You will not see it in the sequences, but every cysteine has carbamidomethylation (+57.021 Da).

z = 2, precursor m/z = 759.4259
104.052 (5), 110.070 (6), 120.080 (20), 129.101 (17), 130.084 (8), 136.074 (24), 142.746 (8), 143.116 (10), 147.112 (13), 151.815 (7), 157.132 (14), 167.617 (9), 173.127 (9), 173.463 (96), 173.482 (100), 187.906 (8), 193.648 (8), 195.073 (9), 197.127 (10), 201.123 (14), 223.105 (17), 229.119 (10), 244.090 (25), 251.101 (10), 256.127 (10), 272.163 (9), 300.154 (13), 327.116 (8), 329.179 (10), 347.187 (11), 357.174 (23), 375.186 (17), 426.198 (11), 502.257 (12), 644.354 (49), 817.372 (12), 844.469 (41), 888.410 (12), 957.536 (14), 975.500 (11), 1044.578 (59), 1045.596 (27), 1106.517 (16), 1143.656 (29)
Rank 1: SSSIVSLSLPELTGK (strong, 90%)
Modified residues: none
Formula: C66H116N16O24
Theoretical neutral mass: 1516.8348 Da
Error: +1.6 ppm
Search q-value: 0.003
Precursor neutral mass: 1516.837 Da
Matched peaks:
m/z 129.10: y1-H2O
m/z 130.08: y1-NH3
m/z 147.11: y1
m/z 244.09: b3-H2O
m/z 347.19: a4
m/z 357.17: b4-H2O
m/z 375.19: b4
m/z 644.35: y6
m/z 844.47: y8
m/z 957.54: y9
m/z 1044.58: y10
m/z 1143.66: y11

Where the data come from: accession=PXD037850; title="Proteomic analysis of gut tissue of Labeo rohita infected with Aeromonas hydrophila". organism=Labeo rohita. Proteolysis: trypsin. These are HCD spectra acquired on Orbitrap Fusion.